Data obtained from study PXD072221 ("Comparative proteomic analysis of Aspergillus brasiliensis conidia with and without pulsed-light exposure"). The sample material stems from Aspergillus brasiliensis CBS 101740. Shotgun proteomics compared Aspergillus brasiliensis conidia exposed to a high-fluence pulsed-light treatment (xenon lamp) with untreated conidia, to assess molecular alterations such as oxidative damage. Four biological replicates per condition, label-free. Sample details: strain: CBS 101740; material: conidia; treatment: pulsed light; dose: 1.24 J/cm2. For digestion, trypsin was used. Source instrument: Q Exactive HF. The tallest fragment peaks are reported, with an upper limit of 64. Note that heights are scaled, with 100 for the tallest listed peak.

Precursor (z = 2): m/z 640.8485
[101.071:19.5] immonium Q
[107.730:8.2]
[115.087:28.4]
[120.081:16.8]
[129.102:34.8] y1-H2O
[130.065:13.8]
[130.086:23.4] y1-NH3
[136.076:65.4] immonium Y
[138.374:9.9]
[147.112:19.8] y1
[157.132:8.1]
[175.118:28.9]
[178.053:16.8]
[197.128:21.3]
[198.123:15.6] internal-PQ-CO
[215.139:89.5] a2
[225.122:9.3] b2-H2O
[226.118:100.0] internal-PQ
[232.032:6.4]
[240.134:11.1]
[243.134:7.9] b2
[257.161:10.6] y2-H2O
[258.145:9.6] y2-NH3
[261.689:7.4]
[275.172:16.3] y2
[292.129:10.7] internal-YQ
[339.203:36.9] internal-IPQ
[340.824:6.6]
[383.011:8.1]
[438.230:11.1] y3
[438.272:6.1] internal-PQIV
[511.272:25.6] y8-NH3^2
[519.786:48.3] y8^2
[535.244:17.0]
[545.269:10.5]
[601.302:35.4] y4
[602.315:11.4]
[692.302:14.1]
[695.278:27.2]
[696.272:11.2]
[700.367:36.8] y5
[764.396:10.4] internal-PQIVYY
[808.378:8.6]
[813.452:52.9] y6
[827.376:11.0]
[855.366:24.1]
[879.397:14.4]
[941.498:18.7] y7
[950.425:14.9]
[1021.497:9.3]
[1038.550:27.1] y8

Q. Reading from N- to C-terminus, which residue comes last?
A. Lysine, K.

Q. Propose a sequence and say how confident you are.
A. EIPQIVYYQK - 99%

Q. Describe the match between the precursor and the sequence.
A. Expected m/z 640.8479; deviation +0.9 ppm.

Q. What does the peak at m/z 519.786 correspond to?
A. m/z 519.786 is due to y8^2, that is, the last 8 residues (PQIVYYQK), charge 2+.